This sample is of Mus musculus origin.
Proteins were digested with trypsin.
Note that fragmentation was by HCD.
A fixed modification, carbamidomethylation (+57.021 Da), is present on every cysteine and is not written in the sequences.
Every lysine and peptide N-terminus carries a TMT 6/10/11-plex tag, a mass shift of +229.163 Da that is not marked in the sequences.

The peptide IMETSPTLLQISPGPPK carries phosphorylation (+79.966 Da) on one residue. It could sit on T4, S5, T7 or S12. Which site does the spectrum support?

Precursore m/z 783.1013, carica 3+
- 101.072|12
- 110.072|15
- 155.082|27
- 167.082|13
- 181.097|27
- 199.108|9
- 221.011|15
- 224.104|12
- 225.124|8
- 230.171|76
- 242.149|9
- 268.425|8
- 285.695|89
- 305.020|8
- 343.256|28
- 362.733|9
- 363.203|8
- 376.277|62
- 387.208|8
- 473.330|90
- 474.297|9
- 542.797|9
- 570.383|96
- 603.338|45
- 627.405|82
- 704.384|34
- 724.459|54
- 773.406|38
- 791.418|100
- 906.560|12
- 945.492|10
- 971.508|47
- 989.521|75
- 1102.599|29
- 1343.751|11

It sits on S12: IMETSPTLLQIS(+79.97)PGPPK. There is a fit between b(7) at 989.521, b(8) at 1102.599 and b(10) at 1343.751 and S12, and none between b(7) at 989.521, b(8) at 1102.599 and b(10) at 1343.751 and T7. Judged by b(5) at 791.418, b(7) at 989.521 and b(8) at 1102.599, the fit is to S12 and not to S5. What is seen for b(4) at 704.384, b(5) at 791.418 and b(7) at 989.521 fits S12 and does not fit T4.

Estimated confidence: 99%
Peaks accounted for:
- Imm-Q, 101.072
- int(PG), 155.082
- int(PT-H2O), 181.097
- int(PT), 199.108
- tag ion, 230.171
- int(LQ), 242.149
- y(3)²⁺, 285.695
- b(1), 343.256
- y(5)²⁺, 362.733
- y(1), 376.277
- y(2), 473.330
- b(2), 474.297
- y(3), 570.383
- b(3), 603.338
- y(4), 627.405
- b(4), 704.384
- y(5), 724.459
- b(5)-H2O, 773.406
- b(5), 791.418
- y(7)-H3PO4, 906.560
- b(7)-H2O, 971.508
- b(7), 989.521
- b(8), 1102.599
- b(10), 1343.751